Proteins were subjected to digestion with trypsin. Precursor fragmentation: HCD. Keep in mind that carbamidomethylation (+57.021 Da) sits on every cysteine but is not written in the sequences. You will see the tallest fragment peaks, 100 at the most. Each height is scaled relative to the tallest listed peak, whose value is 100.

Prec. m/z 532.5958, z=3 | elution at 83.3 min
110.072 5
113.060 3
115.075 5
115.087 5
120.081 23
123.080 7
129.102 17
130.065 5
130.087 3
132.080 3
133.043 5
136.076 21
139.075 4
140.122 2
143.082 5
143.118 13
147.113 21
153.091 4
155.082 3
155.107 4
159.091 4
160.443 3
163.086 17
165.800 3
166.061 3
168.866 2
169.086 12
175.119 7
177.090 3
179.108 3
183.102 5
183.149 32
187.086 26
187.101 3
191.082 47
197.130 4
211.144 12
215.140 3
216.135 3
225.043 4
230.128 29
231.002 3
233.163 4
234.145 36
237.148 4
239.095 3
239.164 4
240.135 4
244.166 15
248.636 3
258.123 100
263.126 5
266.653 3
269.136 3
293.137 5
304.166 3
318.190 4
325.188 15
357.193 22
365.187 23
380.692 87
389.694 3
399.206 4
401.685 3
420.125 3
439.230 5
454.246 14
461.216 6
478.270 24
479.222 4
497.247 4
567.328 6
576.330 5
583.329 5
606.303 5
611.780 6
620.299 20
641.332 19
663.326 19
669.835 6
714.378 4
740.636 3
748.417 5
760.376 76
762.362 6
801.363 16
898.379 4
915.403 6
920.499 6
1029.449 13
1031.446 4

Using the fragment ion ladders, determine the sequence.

Converting the precursor at m/z 532.5958 (3+) to neutral mass gives 1594.766 Da.

y series, reading in from the C-terminus, initial value water plus a proton (19.018):
y1 147.113: +128.095 = K
y2 234.145: +87.032 = S
y3 365.187: +131.042 = M
y4 478.270: +113.083 = L/I
y5 641.332: +163.062 = Y
y6 801.363: +160.031 = C(+57.02)
y7 915.403: +114.040 = N
y8 1029.449: +114.046 = N
How far from the last y ion to MH+? 566.32 = an unassigned stretch

Start at 1.007 (a proton) and follow the b series from the N-terminus:
b2 258.123: +257.116 = a mass that would fit A + W, or E + Q
b3 357.193: +99.070 = V
b4 454.246: +97.053 = P
b5 567.328: +113.082 = L/I

These singly charged ions give only part of the sequence: [gap 257.116]VPLNNCYLMSK. Mass does not tell L from I, so L stands for either.

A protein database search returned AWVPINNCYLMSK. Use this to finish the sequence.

Gap 257.116 -> AW (257.116)
Whole peptide: calculated 1594.764 Da, measured 1594.766.

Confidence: 99%
Fragment annotation:
mz,ion
147.113,y1
234.145,y2
365.187,y3
478.270,y4
641.332,y5
801.363,y6
915.403,y7
1029.449,y8
620.299,y10++
669.835,y11++
258.123,b2
357.193,b3
454.246,b4
567.328,b5
129.102,y1-H2O
130.087,y1-NH3
216.135,y2-H2O
898.379,y7-NH3
611.780,y10-NH3++
230.128,a2
325.188,PIN internal
439.230,PINN internal
133.043,immonium C(cam)
136.076,immonium Y
159.091,immonium W